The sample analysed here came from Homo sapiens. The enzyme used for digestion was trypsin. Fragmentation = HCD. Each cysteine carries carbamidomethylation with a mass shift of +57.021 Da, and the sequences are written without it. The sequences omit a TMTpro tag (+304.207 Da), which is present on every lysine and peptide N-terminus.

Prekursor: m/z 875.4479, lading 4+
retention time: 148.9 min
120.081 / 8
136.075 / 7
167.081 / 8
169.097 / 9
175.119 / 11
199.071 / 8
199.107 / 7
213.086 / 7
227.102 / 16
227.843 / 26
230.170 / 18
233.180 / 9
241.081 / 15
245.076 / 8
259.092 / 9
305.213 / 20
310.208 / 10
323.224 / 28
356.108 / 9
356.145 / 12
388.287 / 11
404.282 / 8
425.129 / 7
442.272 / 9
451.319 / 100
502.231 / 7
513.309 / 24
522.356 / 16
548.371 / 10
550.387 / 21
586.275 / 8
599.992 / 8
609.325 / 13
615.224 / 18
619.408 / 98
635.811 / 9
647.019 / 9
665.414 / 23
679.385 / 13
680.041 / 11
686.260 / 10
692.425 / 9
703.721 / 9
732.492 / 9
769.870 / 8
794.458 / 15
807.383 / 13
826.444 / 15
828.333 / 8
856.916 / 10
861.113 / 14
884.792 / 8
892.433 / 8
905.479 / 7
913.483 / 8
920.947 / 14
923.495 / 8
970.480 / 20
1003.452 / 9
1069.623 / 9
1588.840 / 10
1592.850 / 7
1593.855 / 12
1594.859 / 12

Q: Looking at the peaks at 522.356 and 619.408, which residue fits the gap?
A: The step is 97.052; proline (P) has residue mass 97.053 and matches it.

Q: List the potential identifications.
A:
1) HAPS[+79.9663]PEPAVQGTGVAGVPEESGDAAAIPAK 0.99

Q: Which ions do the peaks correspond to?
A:
- internal AP, 169.097
- internal PE-28, 199.107
- internal PE, 227.102
- internal EE-18, 241.081
- internal EE, 259.092
- intact tag, 305.213
- y3^2, 310.208
- internal PEE, 356.145
- b1, 442.272
- y1, 451.319
- b6^2, 502.231
- b2, 513.309
- y2, 522.356
- b8^2, 586.275
- internal PEESGD, 615.224
- y3, 619.408
- b9^2, 635.811
- b4-98, 679.385
- y4, 732.492
- b12-18^2, 769.870
- b13^2, 807.383
- b14^2, 856.916
- b15^2, 892.433
- b6-98, 905.479
- b16^2, 920.947
- b17^2, 970.480
- b6, 1003.452

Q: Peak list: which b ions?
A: b1, b2, b6, b8, b9, b13, b14, b15, b16 and b17.